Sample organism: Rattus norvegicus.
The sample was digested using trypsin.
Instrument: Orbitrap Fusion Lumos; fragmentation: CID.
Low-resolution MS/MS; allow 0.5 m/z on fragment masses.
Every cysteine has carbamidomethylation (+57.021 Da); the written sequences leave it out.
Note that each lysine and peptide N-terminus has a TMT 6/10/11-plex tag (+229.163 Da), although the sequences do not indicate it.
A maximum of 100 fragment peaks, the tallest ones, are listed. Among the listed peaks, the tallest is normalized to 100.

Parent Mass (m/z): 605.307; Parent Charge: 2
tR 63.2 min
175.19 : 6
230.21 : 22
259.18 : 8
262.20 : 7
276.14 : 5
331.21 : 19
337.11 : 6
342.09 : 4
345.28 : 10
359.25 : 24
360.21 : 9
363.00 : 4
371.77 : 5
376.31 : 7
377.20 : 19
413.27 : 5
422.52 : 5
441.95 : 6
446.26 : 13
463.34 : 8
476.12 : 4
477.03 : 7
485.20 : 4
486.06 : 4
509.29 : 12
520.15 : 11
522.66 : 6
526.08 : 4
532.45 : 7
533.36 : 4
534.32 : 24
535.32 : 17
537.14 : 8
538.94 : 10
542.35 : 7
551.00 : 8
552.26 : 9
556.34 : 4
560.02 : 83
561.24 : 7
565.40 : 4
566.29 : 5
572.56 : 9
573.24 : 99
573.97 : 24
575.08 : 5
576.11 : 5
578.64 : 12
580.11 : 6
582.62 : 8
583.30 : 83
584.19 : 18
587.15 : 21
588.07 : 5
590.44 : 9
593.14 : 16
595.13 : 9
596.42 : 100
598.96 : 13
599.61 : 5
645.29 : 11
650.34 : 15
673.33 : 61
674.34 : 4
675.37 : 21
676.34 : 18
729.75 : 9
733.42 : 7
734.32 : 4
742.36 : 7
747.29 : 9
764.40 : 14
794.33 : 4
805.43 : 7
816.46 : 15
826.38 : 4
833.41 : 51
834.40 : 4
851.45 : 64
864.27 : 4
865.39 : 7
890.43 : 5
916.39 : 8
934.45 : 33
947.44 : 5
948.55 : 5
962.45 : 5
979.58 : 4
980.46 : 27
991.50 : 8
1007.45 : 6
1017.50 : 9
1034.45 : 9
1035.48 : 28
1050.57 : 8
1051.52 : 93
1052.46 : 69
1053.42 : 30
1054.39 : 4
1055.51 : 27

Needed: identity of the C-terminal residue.
Arginine [R].

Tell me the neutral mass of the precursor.
1208.599 Da, calculated as (m/z − 1.00728) × 2.

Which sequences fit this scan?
{"ESNICTTR": "99%"}

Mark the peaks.
y1 = 175.19; y2 = 276.14; a1 = 331.21; b1 = 359.25; y3 = 377.20; b2 = 446.26; y4 = 537.14; b3-H2O = 542.35; parent-H2O(2+) = 596.42; y5 = 650.34; b4 = 673.33; b4+i = 674.34; y6 = 764.40; a5 = 805.43; b5-NH3 = 816.46; b5 = 833.41; y7 = 851.45; b6-H2O = 916.39; b6 = 934.45; a7 = 1007.45; b7-H2O = 1017.50; b7 = 1035.48

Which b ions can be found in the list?
b1, b2, b4, b5, b6 and b7.

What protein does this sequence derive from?
Integrin beta-3 (Itgb3, Q8R2H2), residues 26 to 33.

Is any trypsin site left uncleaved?
No site was missed.